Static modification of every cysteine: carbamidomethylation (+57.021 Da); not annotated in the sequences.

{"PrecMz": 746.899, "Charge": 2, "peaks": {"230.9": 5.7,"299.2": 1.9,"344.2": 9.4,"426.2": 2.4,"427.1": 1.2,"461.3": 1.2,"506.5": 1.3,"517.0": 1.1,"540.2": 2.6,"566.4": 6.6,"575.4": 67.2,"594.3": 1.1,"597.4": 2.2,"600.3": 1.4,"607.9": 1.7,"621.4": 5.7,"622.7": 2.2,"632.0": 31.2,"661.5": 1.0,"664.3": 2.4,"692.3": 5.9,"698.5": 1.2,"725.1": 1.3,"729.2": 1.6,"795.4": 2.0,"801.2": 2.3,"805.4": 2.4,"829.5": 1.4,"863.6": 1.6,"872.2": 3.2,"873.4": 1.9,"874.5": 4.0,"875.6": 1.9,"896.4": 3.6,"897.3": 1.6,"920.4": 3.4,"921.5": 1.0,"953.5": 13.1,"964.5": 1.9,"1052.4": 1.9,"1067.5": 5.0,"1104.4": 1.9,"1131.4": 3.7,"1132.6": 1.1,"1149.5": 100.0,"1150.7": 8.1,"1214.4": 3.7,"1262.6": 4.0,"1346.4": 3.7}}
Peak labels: 230.9 b2, 344.2 b3, 540.2 b5, 566.4 y10-H2O²⁺, 575.4 y10²⁺, 597.4 b6, 632.0 y11²⁺, 664.3 y5, 795.4 y6, 896.4 y7, 897.3 y7+i, 953.5 y8, 1131.4 y10-H2O, 1149.5 y10, 1150.7 y10+i, 1262.6 y11
Best candidate: MVIPVGTMFQELK (99%)
Modified residues: none | Calculated monoisotopic mass: 1491.7829 Da | Matched intensity: 78% | Bonds covered: 6 of 12

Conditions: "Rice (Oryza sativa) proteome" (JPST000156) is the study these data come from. Sample origin: Oryza sativa. Recorded for this sample: material: undifferentiated cultured cells; extract: tryptic digest. Protein cleavage by trypsin. Recorded on LTQ Orbitrap. Fragment m/z values are accurate only to about 0.5.